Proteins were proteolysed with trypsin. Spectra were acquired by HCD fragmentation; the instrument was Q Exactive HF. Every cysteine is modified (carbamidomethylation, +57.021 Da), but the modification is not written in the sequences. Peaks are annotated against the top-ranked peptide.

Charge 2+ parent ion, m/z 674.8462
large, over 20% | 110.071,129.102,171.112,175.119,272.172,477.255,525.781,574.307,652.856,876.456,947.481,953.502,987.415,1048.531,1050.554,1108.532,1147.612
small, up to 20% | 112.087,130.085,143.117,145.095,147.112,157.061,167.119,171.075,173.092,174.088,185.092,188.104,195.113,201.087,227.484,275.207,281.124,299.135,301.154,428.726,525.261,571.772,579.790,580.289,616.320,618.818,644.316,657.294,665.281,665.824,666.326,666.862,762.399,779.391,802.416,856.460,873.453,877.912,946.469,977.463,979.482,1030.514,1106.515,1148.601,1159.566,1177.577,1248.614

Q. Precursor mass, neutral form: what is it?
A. 1347.678 Da [(m/z − 1.00728) × 2].

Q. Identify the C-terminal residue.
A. Arginine, written R.

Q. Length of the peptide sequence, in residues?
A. Its length is 12 residues.

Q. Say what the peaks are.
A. 112.087: immonium R-NH3; 167.119: PP-CO internal; 174.088: a2; 175.119: y1; 185.092: SP internal; 195.113: PP internal; 272.172: y2; 281.124: b3-H2O; 299.135: b3; 428.726: y7(2+); 477.255: y8(2+); 525.781: y9(2+); 574.307: y10(2+); 666.326: prec-NH3(2+); 802.416: b8-NH3; 856.460: y7; 953.502: y8; 1050.554: y9; 1147.612: y10

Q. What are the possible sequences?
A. NSPPPPTKEEPR (confidence 0.99)

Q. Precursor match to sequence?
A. theoretical_mz=674.8464; error=-0.3 ppm.

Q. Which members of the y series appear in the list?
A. y1, y2, y7, y8, y9 and y10.